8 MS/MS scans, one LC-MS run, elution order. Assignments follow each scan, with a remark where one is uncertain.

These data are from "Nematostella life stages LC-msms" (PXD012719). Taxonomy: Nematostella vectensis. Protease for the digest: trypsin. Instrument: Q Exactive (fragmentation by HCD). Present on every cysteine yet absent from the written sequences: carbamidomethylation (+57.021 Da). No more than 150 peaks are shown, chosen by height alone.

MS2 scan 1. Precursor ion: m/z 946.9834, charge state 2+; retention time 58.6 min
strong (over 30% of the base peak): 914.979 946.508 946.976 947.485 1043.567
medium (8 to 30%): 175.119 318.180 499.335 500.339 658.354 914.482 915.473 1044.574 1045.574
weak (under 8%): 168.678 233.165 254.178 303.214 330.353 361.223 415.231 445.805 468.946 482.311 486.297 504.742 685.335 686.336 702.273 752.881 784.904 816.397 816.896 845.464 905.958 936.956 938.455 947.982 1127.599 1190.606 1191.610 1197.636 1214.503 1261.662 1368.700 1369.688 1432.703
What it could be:
- FLGAAGNAM(+15.99)PTSCVPVKR isolated at M+1 (0.99)
Monoisotopic mass: 1890.9444 Da
Intensity explained: 47%
Matched peaks:
175.119,y1
233.165,a2
303.214,y2
318.180,b3
482.311,y4-NH3
499.335,y4
500.339,y4 iso1
685.335,b8-NH3
686.336,b8-NH3 iso1
816.397,y16 2+
816.896,y16 2+ iso1
845.464,y7
914.482,parent-CH4SO 2+
914.979,parent-CH4SO 2+ iso1
915.473,parent-CH4SO 2+ iso2
1043.567,y9
1044.574,y9 iso1
1045.574,y9 iso2
1190.606,y10
1191.610,y10 iso1
1197.636,y11-CH4SO
1368.700,y13-CH4SO
1432.703,y13

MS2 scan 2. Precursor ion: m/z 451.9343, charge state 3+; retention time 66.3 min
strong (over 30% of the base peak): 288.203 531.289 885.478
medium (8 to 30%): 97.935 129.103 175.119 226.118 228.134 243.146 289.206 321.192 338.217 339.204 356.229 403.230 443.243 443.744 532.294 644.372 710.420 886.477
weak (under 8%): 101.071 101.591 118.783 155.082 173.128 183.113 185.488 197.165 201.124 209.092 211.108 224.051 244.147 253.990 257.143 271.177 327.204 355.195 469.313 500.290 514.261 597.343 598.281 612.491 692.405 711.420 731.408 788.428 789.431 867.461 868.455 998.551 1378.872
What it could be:
- INKLPGSLQDIR (0.75)
Matched peaks:
101.071,imm(Q)
155.082,internal PG
173.128,internal SL-CO
175.119,y1
183.113,internal SL-H2O
201.124,internal SL
211.108,b2-NH3
228.134,b2
243.146,internal NK
244.147,internal NK iso1
257.143,y4-H2O 2+
271.177,y2-NH3
288.203,y2
289.206,y2 iso1
338.217,b3-H2O
339.204,b3-NH3
355.195,internal LPGS
356.229,b3
403.230,y3
443.243,y8 2+
443.744,y8 2+ iso1
469.313,b4
514.261,y4-NH3
531.289,y4
532.294,y4 iso1
598.281,internal PGSLQD
644.372,y5
692.405,b7-H2O
710.420,b7
711.420,b7 iso1
731.408,y6
788.428,y7
789.431,y7 iso1
867.461,y8-H2O
868.455,y8-NH3
885.478,y8
886.477,y8 iso1

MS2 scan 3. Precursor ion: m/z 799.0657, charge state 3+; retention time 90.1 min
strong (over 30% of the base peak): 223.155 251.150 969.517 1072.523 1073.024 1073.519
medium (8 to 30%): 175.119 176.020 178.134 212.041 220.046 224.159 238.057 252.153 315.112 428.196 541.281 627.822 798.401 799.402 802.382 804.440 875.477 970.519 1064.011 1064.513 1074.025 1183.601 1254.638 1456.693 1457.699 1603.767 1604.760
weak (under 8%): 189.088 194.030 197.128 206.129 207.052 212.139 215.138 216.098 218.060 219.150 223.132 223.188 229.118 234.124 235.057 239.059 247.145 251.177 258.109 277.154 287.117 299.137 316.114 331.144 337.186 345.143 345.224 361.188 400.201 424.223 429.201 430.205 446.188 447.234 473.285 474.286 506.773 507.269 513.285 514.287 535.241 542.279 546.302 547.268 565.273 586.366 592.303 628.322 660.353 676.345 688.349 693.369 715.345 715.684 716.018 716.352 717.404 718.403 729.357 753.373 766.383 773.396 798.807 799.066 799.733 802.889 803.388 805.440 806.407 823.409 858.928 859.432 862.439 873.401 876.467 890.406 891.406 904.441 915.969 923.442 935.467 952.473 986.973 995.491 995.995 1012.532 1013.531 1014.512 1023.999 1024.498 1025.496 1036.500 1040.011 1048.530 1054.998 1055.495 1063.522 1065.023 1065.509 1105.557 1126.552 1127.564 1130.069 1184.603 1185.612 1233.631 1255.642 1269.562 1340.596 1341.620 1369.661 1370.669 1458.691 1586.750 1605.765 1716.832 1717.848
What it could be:
- HLPGCLIFSDAGNHASMIQGIR isolated at M+1 (0.98)
Monoisotopic mass: 2393.1733 Da
Intensity explained: 65%
Matched peaks:
175.119,y1
218.060,internal GC
223.155,a2
224.159,a2 iso1
251.150,b2
252.153,b2 iso1
315.112,internal PGC
316.114,internal PGC iso1
331.144,internal GCL
345.224,y3
428.196,internal LPGC
429.201,internal LPGC iso1
430.205,internal LPGC iso2
473.285,y4
474.286,y4 iso1
506.773,y9 2+
541.281,internal PGCLI
542.279,internal PGCLI iso1
586.366,y5
592.303,y11 2+
627.822,y12 2+
628.322,y12 2+ iso1
688.349,internal PGCLIF
715.345,y20 3+
715.684,y20 3+ iso1
716.018,y20 3+ iso2
716.352,y20 3+ iso3
717.404,y6
718.403,y6 iso1
802.382,y15 2+
802.889,y15 2+ iso1
803.388,y15 2+ iso2
804.440,y7
805.440,y7 iso1
858.928,y16 2+
859.432,y16 2+ iso1
875.477,y8
986.973,y18-NH3 2+
995.491,y18 2+
995.995,y18 2+ iso1
1012.532,y9
1013.531,y9 iso1
1023.999,y19 2+
1024.498,y19 2+ iso1
1063.522,y20-H2O 2+
1064.011,y20-NH3 2+
1064.513,y20-NH3 2+ iso1
1065.023,y20-NH3 2+ iso2
1072.523,y20 2+
1073.024,y20 2+ iso1
1073.519,y20 2+ iso2
1074.025,y20 2+ iso3
1183.601,y11
1184.603,y11 iso1
1185.612,y11 iso2
1254.638,y12
1255.642,y12 iso1
1369.661,y13
1370.669,y13 iso1
1456.693,y14
1457.699,y14 iso1
1458.691,y14 iso2
1586.750,y15-NH3
1603.767,y15
1604.760,y15 iso1
1605.765,y15 iso2

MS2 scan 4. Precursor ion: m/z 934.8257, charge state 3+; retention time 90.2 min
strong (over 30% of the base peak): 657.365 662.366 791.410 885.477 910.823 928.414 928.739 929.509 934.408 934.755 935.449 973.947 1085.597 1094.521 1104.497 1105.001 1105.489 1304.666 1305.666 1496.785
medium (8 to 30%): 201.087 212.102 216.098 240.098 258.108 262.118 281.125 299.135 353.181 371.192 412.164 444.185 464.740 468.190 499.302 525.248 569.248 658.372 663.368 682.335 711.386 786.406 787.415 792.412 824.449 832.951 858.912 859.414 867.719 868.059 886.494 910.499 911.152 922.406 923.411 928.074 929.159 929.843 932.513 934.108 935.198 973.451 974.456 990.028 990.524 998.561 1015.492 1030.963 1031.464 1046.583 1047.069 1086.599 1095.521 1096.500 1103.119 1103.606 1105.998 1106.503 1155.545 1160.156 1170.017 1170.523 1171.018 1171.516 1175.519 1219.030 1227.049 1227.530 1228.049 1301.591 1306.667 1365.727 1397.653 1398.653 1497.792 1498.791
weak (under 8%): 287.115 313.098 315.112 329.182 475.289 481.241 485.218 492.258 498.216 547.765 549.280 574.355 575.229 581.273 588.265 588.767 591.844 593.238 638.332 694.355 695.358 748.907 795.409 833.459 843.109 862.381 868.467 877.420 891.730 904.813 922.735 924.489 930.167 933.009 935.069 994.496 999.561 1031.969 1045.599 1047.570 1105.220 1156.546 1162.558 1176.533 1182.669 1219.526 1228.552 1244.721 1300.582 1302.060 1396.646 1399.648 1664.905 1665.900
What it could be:
- SQLVSAHQDQPLPNSLSIVEGTPQVR isolated at M+2 (0.90)
Monoisotopic mass: 2799.4515 Da
Intensity explained: 18%
Matched peaks:
216.098,b2
281.125,internal PNS-H2O
299.135,internal PNS
329.182,b3
499.302,y4
547.765,b10 2+
657.365,y6
658.372,y6 iso1
748.907,y14 2+
786.406,y7
787.415,y7 iso1
885.477,y8
998.561,y9
999.561,y9 iso1
1085.597,y10
1086.599,y10 iso1
1094.521,b10
1095.521,b10 iso1
1304.666,b12
1305.666,b12 iso1
1306.667,b12 iso2

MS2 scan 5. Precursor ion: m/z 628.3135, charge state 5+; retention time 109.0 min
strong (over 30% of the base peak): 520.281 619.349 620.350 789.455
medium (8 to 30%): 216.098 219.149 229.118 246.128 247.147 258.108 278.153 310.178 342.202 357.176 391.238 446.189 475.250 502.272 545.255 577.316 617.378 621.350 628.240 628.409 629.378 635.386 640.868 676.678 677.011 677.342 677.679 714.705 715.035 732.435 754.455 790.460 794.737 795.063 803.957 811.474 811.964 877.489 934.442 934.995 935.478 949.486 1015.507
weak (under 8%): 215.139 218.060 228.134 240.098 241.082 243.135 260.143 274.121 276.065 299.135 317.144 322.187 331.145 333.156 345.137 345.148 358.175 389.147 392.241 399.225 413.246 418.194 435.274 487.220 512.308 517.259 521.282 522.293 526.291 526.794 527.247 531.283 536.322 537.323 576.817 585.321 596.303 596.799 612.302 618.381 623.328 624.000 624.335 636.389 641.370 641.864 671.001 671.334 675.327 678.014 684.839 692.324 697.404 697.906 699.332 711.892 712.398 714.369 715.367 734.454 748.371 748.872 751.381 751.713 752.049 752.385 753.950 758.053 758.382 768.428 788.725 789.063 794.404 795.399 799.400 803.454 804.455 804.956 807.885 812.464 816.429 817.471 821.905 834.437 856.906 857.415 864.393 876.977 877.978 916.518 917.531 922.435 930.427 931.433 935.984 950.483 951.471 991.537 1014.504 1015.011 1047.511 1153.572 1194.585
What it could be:
- TSQEVFVMAPHSKDPSIQGFCGIVEIMK isolated at M+2 (0.90)
Monoisotopic mass: 3134.5239 Da
Intensity explained: 40%
Matched peaks:
260.143,y2-H2O
278.153,y2
299.135,b3-H2O
310.178,y5 2+
317.144,b3
331.145,internal CGI
333.156,internal QGF
342.202,internal IVE
357.176,internal QEV
391.238,y3
392.241,y3 iso1
399.225,internal GIVE
418.194,a4
446.189,b4
475.250,y8 2+
502.272,y4-H2O
517.259,a5
520.281,y4
521.282,y4 iso1
527.247,b5-H2O
545.255,b5
619.349,y5
620.350,y5 iso1
621.350,y5 iso2
692.324,b6
732.435,y6
789.455,y7
790.460,y7 iso1
922.435,b8
949.486,y8
950.483,y8 iso1
1014.504,y18-H2O 2+
1015.011,y18-H2O 2+ iso1
1015.507,y18-H2O 2+ iso2
1153.572,y10

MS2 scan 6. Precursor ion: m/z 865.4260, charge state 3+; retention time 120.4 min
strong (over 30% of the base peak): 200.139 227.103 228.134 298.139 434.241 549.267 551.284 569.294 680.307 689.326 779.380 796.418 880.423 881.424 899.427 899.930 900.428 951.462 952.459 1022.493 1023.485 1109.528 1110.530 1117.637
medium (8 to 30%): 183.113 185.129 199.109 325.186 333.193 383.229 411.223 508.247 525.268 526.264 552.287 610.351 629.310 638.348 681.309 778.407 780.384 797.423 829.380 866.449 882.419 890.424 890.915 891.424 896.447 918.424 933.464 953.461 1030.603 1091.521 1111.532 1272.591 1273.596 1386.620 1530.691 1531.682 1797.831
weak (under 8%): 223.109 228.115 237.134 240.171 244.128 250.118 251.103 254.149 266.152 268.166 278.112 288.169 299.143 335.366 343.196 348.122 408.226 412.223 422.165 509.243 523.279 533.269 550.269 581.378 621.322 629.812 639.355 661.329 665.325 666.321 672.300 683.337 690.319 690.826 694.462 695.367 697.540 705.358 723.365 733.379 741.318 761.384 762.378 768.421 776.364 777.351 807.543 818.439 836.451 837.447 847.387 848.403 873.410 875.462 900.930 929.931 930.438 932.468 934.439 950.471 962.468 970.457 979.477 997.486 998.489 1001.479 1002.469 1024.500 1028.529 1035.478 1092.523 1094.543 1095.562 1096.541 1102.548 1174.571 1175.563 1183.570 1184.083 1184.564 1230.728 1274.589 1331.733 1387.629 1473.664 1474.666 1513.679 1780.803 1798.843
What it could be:
- NLPEALGTPGIGSNYSAATVMDTWK isolated at M+1 (0.99)
Monoisotopic mass: 2592.2530 Da
Intensity explained: 74%
Matched peaks:
185.129,internal AL
199.109,internal TP
200.139,a2
223.109,internal YS-CO
227.103,internal PE
228.134,b2
244.128,internal AAT
250.118,internal NY-CO
251.103,internal YS
268.166,internal PGI
278.112,internal NY
298.139,internal PEA
299.143,internal PEA iso1
325.186,b3
333.193,y2
343.196,internal ALGT
348.122,internal MDT
411.223,internal LPEA
412.223,internal LPEA iso1
422.165,internal GSNY
434.241,y3
508.247,b5-NH3
525.268,b5
526.264,internal PGIGSN
549.267,y4
550.269,y4 iso1
569.294,internal PEALGT
610.351,a6
621.322,b6-NH3
638.348,b6
639.355,b6 iso1
680.307,y5
681.309,y5 iso1
695.367,b7
768.421,a8
778.407,b8-H2O
779.380,y6
780.384,y6 iso1
796.418,b8
797.423,b8 iso1
875.462,b9-H2O
880.423,y7
881.424,y7 iso1
890.424,y17-H2O 2+
890.915,y17-NH3 2+
891.424,y17-NH3 2+ iso1
899.427,y17 2+
899.930,y17 2+ iso1
900.428,y17 2+ iso2
900.930,y17 2+ iso3
933.464,b10-NH3
934.439,y8-NH3
951.462,y8
952.459,y8 iso1
953.461,y8 iso2
1022.493,y9
1091.521,y10-H2O
1092.523,y10-H2O iso1
1109.528,y10
1110.530,y10 iso1
1111.532,y10 iso2
1174.571,y23-H2O 2+
1183.570,y23 2+
1272.591,y11
1273.596,y11 iso1
1274.589,y11 iso2
1386.620,y12
1387.629,y12 iso1
1473.664,y13
1474.666,y13 iso1
1513.679,y14-NH3
1530.691,y14
1531.682,y14 iso1
1780.803,y17-NH3
1797.831,y17
1798.843,y17 iso1

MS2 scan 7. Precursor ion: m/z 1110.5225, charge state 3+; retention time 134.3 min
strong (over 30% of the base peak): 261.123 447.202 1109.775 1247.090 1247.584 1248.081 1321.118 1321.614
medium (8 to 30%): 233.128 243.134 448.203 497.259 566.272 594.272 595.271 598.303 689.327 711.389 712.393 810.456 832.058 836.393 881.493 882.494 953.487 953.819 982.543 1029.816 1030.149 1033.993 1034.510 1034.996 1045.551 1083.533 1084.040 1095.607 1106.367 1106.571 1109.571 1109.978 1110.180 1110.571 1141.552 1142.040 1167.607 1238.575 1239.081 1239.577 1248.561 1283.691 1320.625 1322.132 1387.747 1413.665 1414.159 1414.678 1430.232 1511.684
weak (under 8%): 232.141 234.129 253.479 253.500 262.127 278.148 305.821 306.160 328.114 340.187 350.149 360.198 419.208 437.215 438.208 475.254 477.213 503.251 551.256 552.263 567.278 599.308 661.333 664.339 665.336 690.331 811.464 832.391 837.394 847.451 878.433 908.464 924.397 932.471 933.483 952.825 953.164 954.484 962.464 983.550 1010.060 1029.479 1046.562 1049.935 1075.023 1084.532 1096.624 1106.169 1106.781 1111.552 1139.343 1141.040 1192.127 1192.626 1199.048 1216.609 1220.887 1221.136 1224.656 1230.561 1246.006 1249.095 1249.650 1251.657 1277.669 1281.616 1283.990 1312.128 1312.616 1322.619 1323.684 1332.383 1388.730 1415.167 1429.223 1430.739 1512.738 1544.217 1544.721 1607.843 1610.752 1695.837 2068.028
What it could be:
- LEPYWFPDDVGSNNSGYYELTAVLTHQGR isolated at M+1 (0.99)
Monoisotopic mass: 3327.5473 Da
Intensity explained: 63%
Matched peaks:
232.141,y2
233.128,internal PY-CO
234.129,internal PY-CO iso1
243.134,b2
261.123,internal PY
262.127,internal PY iso1
328.114,internal PDD
340.187,b3
350.149,internal YW
360.198,y3
447.202,internal PYW
448.203,internal PYW iso1
475.254,a4
497.259,y4
503.251,b4
594.272,internal PYWF
595.271,internal PYWF iso1
598.303,y5
599.308,y5 iso1
661.333,a5
689.327,b5
690.331,b5 iso1
711.389,y6
712.393,y6 iso1
810.456,y7
811.464,y7 iso1
836.393,b6
837.394,b6 iso1
881.493,y8
882.494,y8 iso1
982.543,y9
983.550,y9 iso1
1029.479,y27 3+
1029.816,y27 3+ iso1
1030.149,y27 3+ iso2
1033.993,y19 2+
1075.023,y20-NH3 2+
1083.533,y20 2+
1084.040,y20 2+ iso1
1084.532,y20 2+ iso2
1095.607,y10
1141.040,y21 2+
1141.552,y21 2+ iso1
1224.656,y11
1238.575,y23-NH3 2+
1239.081,y23-NH3 2+ iso1
1239.577,y23-NH3 2+ iso2
1247.090,y23 2+
1247.584,y23 2+ iso1
1248.081,y23 2+ iso2
1312.128,y24-NH3 2+
1320.625,y24 2+
1321.118,y24 2+ iso1
1321.614,y24 2+ iso2
1387.747,y12
1413.665,y25 2+
1414.159,y25 2+ iso1
1607.843,y14

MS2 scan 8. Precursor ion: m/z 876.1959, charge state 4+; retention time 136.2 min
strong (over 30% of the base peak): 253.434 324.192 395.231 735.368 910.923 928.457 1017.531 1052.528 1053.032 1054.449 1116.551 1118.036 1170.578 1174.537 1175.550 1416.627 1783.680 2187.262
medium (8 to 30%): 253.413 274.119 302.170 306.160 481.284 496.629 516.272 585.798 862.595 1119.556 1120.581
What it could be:
- SLRPDLMDLEVQAVLCSLSAKPAGGAQWSDSAK isolated at M+1 (0.60)
Matched peaks:
585.798,b10 2+
910.923,y18 2+
928.457,b8
1052.528,y21 2+
1053.032,y21 2+ iso1
1116.551,y22 2+
1170.578,b10
1174.537,y12
1175.550,y12 iso1